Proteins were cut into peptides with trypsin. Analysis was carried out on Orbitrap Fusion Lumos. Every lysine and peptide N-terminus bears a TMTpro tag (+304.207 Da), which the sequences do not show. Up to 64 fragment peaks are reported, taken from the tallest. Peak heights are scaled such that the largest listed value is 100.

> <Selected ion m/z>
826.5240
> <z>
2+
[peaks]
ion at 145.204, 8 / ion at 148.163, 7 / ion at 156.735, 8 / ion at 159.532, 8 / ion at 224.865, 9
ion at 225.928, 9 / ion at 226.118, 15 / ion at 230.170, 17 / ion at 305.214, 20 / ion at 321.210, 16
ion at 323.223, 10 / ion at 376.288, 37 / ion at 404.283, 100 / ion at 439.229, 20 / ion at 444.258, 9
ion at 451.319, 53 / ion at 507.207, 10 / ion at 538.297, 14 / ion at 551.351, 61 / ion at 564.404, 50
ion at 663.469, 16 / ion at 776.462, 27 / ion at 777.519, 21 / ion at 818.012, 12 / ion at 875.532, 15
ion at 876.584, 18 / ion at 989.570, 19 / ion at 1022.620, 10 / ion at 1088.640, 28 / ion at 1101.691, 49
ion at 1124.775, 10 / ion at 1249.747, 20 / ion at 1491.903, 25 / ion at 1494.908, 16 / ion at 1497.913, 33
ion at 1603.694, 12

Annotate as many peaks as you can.
451.319,y1+
564.404,y2+
663.469,y3+
777.519,y4+
876.584,y5+
1101.691,y7+
404.283,b1+
551.351,b2+
776.462,b4+
875.532,b5+
989.570,b6+
1088.640,b7+
376.288,a1+
818.012,p-NH3++
226.118,int PQ
439.229,int PQVN
538.297,int PQVNV
305.214,intact tag

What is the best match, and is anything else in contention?
* VFPQVNVIK [99%]